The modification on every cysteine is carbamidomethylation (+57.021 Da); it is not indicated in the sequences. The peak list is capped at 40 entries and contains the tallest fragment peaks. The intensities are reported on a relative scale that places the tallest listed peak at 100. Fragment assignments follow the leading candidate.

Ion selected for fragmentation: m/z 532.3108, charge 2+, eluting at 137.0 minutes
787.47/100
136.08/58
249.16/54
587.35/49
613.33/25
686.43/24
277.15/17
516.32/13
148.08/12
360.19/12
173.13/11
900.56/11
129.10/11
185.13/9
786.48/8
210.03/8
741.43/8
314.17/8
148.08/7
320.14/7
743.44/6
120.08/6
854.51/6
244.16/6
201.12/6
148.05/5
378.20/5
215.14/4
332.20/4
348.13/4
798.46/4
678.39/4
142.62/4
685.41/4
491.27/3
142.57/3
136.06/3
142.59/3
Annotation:
| m/z | ion |
|---|---|
| 120.08 | immonium F |
| 136.08 | immonium Y |
| 173.13 | internal-TV-CO |
| 185.13 | y(1) |
| 201.12 | internal-TV |
| 215.14 | internal-LT |
| 249.16 | a(2) |
| 277.15 | b(2) |
| 332.20 | y(2) |
| 360.19 | b(3)-H2O |
| 378.20 | b(3) |
| 516.32 | y(4) |
| 587.35 | y(5) |
| 686.43 | y(6) |
| 787.47 | y(7) |
| 900.56 | y(8) |
Sequence: YLTVAAIFR[+10.0083] (prob. 0.99)
Chemical formula: C45[13C]6H80N8[15N]4O12
Theoretical neutral mass: 1062.6101 Da
Precursor error: -2.9 ppm
Matched intensity: 72%
Backbone bonds with an ion: 7 of 8
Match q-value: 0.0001
Order taken from the database: A6-I7

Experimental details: Sampled organism(s): Homo sapiens. Sample details: strain: HEK293T; material: cells; extract: FLAG pull-down of PP7-tagged RNA. Digested with trypsin. Measured on Orbitrap Fusion (HCD).